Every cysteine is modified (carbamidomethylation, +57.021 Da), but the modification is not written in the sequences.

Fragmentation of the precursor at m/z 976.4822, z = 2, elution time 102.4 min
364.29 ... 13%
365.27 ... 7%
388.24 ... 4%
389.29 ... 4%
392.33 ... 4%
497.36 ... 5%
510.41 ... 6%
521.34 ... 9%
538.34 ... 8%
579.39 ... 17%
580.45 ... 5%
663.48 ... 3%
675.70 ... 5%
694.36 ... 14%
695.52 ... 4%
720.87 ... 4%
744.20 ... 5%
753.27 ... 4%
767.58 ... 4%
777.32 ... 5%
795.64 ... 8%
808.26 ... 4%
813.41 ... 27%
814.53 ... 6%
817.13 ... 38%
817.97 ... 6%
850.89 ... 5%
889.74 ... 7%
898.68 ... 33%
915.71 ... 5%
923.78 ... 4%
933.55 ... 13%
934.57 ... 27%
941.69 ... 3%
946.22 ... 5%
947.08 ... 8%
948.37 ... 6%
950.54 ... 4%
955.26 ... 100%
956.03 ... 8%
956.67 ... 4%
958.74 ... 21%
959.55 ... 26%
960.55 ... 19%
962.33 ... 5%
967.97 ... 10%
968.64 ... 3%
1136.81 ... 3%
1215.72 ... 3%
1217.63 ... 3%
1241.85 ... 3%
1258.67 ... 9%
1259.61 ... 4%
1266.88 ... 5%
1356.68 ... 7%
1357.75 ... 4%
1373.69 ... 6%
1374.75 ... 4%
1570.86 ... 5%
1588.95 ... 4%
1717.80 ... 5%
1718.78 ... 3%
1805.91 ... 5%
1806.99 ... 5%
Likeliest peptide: (carb)-IYPGENVGRGGDDTLFAK
Match probability: 90%
Modifications: carbamylation on the N-terminus
Molecular formula: C85H130N24O29
Monoisotopic mass: 1950.9436 Da
Bonds covered: 6 of 17
Protein match: Large ribosomal subunit protein bL27 (rpmA, P05657)
Residues: 53-70
Peak identities: 365.27 = y3 | 579.39 = y5 | 580.45 = y5 M+1 | 694.36 = y6 | 695.52 = y6 M+1 | 817.13 = y16^2+ | 898.68 = y17^2+ | 1217.63 = y12-18 | 1258.67 = b12 | 1259.61 = b12 M+1 | 1356.68 = b13-17 | 1357.75 = b13-17 M+1 | 1373.69 = b13 | 1374.75 = b13 M+1 | 1570.86 = b15-17 | 1717.80 = b16-17 | 1718.78 = b16-17 M+1 | 1805.91 = b17 | 1806.99 = b17 M+1

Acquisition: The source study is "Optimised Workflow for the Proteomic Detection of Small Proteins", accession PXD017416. This one is from Bacillus subtilis subsp. subtilis str. 168. Sample conditions: strain: 168 trp+; material: cells; extract: Lys-C digest; method: LTQ Orbitrap Elite, CID. Frag. method: CID. Fragment m/z values are accurate only to about 0.5.